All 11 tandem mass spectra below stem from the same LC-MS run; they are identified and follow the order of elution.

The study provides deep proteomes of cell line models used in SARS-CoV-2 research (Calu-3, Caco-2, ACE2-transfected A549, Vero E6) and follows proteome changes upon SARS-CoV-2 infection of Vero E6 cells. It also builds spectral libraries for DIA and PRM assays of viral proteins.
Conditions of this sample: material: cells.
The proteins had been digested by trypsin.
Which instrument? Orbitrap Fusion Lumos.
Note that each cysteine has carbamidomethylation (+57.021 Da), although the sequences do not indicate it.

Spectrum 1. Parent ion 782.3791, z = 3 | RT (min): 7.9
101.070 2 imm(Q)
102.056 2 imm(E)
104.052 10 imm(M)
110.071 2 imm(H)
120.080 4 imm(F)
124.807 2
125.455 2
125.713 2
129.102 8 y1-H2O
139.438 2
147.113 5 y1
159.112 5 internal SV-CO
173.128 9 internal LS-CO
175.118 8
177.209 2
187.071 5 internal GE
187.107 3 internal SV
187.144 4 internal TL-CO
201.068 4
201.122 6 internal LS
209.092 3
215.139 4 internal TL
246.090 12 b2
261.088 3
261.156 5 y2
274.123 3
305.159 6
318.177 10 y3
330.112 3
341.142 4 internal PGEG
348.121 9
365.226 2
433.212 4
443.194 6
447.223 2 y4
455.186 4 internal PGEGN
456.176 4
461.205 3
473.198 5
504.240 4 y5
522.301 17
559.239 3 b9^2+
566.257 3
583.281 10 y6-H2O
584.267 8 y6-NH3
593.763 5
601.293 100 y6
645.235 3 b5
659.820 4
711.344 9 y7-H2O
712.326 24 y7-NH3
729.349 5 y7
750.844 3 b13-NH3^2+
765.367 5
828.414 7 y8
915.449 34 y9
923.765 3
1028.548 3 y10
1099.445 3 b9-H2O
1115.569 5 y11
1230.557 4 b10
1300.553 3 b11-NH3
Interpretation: MNFDHKNETLSISVQPGEGNK
Chance of being right: 99%
Modified residues: none
Matched intensity: 75%
Bonds covered: 14 of 20
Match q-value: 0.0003
Residues the ladder does not order: M1-N2, F3-H5, K6-T9

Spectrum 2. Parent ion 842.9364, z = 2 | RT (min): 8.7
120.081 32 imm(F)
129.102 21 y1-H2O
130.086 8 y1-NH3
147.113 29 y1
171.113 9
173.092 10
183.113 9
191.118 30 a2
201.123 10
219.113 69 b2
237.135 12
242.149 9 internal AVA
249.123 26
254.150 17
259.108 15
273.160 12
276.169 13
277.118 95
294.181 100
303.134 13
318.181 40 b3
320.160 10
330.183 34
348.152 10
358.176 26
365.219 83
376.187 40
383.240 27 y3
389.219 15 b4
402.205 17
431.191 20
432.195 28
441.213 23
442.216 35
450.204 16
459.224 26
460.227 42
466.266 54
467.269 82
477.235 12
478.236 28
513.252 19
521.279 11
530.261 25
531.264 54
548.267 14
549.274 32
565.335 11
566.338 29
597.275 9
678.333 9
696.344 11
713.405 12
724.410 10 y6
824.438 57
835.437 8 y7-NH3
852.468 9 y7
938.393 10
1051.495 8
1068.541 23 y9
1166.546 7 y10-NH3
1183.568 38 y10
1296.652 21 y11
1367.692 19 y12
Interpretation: FAVALDSEQNNIHVK
Chance of being right: 99%
Modified residues: none
Matched intensity: 25%
Bonds covered: 9 of 14
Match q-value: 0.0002
Residues the ladder does not order: F1-A2, S7-E8, N10-I12, H13-V14

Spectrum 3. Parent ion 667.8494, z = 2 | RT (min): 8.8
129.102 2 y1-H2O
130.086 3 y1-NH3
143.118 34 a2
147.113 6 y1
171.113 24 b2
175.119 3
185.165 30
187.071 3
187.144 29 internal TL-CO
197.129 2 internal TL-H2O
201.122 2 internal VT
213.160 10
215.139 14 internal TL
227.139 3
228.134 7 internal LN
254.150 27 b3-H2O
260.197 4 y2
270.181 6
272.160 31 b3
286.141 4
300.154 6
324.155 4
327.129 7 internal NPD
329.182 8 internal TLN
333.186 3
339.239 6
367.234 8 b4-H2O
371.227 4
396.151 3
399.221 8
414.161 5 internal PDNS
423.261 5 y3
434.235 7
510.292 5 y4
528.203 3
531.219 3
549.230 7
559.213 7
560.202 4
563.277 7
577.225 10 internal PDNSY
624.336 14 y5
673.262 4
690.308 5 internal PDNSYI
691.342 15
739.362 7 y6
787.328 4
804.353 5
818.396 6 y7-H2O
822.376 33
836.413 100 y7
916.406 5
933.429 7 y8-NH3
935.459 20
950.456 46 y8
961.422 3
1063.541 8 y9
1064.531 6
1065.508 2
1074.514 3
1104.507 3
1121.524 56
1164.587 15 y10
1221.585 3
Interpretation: AVTLNPDNSYIK
Chance of being right: 99%
Modified residues: none
Matched intensity: 60%
Bonds covered: 10 of 11
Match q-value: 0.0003
Residues the ladder does not order: A1-V2

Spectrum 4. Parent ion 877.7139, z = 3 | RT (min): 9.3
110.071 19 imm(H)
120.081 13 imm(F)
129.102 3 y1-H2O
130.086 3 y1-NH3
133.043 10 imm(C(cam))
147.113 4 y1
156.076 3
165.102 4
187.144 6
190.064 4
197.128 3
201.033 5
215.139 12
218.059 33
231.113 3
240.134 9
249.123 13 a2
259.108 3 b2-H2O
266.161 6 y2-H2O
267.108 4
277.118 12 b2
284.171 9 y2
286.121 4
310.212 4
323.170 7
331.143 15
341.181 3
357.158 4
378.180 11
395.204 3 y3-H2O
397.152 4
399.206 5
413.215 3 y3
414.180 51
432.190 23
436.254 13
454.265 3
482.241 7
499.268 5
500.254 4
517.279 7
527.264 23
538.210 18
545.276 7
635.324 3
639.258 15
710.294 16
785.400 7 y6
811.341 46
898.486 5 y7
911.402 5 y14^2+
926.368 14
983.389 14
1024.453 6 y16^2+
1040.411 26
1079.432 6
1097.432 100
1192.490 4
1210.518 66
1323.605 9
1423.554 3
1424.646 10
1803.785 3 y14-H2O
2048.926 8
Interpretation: EFFCPEHSECICHICLVEHK
Chance of being right: 90%
Modified residues: only the fixed ones
Matched intensity: 17%
Bonds covered: 8 of 19
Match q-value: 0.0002
Residues the ladder does not order: E1-F2, F3-C4, P5-E6, H7-H13, C15-V17

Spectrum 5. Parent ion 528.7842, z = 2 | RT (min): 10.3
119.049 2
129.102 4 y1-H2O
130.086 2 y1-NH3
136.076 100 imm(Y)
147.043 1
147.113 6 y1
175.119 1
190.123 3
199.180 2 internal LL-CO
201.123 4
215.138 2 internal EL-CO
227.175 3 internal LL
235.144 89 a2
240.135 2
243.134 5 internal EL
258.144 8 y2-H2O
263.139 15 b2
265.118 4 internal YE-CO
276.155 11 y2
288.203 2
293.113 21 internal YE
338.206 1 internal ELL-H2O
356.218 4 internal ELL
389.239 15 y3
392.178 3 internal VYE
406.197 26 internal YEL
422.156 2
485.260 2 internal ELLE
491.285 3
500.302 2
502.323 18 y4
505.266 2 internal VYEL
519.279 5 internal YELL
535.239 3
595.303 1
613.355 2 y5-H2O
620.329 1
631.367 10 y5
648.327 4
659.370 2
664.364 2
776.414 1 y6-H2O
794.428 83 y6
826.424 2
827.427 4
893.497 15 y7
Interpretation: YVYELLEK
Chance of being right: 99%
Modified residues: none
Matched intensity: 92%
Bonds covered: 7 of 7
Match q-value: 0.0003
Residues the ladder does not order: none

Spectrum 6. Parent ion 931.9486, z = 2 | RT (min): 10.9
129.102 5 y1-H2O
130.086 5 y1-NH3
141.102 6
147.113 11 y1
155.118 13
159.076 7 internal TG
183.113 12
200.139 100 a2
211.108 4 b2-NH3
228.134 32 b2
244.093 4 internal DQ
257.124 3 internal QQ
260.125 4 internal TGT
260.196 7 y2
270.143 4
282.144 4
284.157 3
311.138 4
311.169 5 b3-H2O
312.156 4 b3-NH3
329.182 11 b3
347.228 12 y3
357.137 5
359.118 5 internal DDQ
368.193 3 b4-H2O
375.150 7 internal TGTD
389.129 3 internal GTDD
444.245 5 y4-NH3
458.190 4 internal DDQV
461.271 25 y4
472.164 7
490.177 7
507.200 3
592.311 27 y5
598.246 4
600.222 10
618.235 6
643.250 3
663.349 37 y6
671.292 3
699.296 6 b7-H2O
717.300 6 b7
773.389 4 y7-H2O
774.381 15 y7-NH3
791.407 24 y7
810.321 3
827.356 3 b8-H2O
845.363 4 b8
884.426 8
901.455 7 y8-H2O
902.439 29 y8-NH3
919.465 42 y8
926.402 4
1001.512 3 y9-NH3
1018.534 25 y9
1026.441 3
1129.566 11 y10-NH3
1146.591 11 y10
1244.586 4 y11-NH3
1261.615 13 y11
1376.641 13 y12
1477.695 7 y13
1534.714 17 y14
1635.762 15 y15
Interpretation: NITGTDDQVQQAMNSLK
Chance of being right: 99%
Modified residues: none
Matched intensity: 84%
Bonds covered: 15 of 16
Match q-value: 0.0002
Residues the ladder does not order: N1-I2

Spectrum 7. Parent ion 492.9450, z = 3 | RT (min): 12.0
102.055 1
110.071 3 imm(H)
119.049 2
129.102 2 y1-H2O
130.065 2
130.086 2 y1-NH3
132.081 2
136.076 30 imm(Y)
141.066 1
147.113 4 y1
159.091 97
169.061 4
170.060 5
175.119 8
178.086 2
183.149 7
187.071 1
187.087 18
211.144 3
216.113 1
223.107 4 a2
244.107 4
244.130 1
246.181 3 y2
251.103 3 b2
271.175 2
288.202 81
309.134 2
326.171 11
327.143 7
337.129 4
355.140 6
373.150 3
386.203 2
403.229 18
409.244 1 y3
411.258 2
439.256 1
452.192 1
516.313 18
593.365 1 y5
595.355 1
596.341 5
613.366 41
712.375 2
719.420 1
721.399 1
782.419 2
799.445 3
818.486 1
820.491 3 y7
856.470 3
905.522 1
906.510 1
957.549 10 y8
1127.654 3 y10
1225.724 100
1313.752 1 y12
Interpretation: YSVGIHNLLAYVK
Chance of being right: 90%
Modified residues: none
Matched intensity: 13%
Bonds covered: 9 of 12
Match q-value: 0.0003
Residues the ladder does not order: G4-I5, N7-L8, L9-A10

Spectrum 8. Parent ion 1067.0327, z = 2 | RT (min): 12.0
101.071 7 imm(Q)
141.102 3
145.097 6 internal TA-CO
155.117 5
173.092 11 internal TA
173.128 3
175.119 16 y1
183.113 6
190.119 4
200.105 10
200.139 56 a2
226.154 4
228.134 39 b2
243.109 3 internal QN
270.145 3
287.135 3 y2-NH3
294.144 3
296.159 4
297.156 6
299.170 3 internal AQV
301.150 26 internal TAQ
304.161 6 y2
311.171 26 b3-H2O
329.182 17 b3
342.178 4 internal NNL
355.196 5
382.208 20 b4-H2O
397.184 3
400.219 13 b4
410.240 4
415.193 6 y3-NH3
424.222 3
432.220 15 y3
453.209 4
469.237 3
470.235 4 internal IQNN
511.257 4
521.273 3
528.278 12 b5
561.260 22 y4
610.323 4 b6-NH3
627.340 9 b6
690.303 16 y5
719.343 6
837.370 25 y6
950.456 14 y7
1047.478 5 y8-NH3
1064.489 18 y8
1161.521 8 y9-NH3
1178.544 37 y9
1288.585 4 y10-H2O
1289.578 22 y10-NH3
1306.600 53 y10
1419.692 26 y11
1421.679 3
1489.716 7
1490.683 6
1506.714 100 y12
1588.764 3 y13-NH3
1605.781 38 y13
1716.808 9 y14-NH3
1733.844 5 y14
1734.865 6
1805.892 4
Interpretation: NITAQVSIQNNLFEEQER
Chance of being right: 99%
Modified residues: none
Matched intensity: 86%
Bonds covered: 16 of 17
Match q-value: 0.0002
Residues the ladder does not order: N1-I2

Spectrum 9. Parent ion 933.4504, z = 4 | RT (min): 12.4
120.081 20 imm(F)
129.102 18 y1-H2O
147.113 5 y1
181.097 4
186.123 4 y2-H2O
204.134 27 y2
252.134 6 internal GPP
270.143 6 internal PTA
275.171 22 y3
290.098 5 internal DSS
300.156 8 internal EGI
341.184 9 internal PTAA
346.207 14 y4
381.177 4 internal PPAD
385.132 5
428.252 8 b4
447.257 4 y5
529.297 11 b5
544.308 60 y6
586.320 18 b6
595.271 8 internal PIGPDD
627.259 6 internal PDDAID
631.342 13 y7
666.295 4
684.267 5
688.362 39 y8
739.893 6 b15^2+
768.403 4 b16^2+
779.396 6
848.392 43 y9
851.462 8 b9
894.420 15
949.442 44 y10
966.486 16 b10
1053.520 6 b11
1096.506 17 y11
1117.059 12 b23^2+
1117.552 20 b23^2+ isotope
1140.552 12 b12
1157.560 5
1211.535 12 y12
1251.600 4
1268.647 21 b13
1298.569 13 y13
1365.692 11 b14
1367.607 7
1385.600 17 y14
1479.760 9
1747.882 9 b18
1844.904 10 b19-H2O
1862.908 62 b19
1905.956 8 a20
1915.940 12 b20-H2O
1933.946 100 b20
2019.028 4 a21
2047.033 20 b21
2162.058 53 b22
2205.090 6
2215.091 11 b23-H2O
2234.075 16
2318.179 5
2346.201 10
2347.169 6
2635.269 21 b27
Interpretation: KEGITGPPADSSKPIGPDDAIDALSSDFTCGSPTAAGK
Chance of being right: 99%
Modified residues: only the fixed ones
Matched intensity: 89%
Bonds covered: 31 of 37
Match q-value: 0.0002
Residues the ladder does not order: K1-I4, P7-A9, P17-D18

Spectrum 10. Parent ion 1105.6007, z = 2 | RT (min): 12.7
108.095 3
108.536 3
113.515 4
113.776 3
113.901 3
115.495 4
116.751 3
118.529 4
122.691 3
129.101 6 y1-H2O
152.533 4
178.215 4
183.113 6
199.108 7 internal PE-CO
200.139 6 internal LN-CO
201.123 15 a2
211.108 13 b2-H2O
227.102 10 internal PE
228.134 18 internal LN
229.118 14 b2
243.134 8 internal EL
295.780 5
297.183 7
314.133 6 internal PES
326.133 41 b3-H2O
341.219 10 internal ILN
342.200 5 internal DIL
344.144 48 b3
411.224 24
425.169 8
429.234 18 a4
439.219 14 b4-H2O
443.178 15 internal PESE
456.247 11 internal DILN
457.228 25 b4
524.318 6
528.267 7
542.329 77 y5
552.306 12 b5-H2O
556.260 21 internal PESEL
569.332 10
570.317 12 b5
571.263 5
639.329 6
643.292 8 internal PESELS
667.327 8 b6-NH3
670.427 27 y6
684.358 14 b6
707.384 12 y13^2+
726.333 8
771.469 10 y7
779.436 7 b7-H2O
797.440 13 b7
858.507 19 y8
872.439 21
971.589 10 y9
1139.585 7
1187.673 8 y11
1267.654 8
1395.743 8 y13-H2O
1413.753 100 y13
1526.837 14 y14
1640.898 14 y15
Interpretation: EVDILNLPESELSTKPGLQK
Chance of being right: 99%
Modified residues: none
Matched intensity: 81%
Bonds covered: 12 of 19
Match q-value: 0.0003
Residues the ladder does not order: E1-V2, P8-E9, S10-E11, P16-K20

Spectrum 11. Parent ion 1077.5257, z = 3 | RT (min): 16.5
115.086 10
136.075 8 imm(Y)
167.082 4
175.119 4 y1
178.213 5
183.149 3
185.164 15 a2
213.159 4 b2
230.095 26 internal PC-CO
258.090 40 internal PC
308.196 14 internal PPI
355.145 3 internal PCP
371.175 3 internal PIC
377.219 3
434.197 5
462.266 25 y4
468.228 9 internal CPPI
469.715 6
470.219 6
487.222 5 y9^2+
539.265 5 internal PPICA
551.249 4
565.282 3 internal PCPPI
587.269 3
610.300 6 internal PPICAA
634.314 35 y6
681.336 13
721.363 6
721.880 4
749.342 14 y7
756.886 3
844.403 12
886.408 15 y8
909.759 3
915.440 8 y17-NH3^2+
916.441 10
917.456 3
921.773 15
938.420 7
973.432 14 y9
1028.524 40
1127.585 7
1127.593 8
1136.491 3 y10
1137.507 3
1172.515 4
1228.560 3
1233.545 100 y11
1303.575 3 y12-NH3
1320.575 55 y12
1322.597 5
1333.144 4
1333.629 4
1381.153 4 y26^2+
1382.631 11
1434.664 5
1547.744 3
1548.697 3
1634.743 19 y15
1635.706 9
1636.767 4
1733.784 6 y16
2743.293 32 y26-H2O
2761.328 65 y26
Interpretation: LVPCPPICAAAYALVSNLSPYSHDGDSLSR
Chance of being right: 90%
Modified residues: only the fixed ones
Matched intensity: 70%
Bonds covered: 13 of 29
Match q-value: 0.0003
Residues the ladder does not order: L1-V2, P3-C4, P5-L14, S16-L18, G25-D26, S27-S29